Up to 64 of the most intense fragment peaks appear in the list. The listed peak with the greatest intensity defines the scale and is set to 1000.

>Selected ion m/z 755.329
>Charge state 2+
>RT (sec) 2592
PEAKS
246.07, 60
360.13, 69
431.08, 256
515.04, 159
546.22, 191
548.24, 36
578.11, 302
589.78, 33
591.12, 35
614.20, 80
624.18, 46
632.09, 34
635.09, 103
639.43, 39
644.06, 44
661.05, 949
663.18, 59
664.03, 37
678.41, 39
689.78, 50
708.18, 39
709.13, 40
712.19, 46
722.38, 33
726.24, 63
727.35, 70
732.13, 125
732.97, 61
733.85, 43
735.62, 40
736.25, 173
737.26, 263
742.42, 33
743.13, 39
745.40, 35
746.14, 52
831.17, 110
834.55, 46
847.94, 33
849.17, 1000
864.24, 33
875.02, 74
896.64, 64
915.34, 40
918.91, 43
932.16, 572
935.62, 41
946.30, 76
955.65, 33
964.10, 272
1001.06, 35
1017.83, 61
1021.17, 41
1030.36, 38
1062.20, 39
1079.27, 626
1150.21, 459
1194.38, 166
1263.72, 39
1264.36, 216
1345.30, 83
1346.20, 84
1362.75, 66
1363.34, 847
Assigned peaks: 246.07 y2; 360.13 y3; 546.22 y4; 661.05 y5; 932.16 y8; 1079.27 y9; 1194.38 y10; 431.08 b4; 578.11 b5; 635.09 b6; 849.17 b8; 964.10 b9; 1150.21 b10; 1264.36 b11; 1363.34 b12; 644.06 y5-NH3; 743.13 y6-NH3; 915.34 y8-NH3; 1062.20 y9-NH3; 732.13 b7-H2O; 831.17 b8-H2O; 946.30 b9-H2O; 1345.30 b12-H2O; 1346.20 b12-NH3; 746.14 prec-H2O++; 732.97 b7-H2O 13C
Suggested sequence: SDLDFGDVDWNVQ (almost certain)
Modified residues: none | Elemental formula: C66H92N16O25 | Theoretical neutral mass: 1508.6420 Da | Explained intensity: 76% | Source protein: Aldehyde dehydrogenase (aldY1, Q9HMJ6) | Protein positions: 2-14 | Protein's organism: Halobacterium salinarum | Observed mass: 1508.643 Da

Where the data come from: Organisms in this study: Halobacterium salinarum and Homo sapiens. Conditions of this sample: strain: NRC-1; material: gas vesicle-depleted cell lysate; medium: complex Halobacterium medium with trace metals (CM+). Digestion protease: trypsin. MS2 spectra: CID, acquired on LTQ Orbitrap. MS2 resolution: low (0.5 m/z tolerance).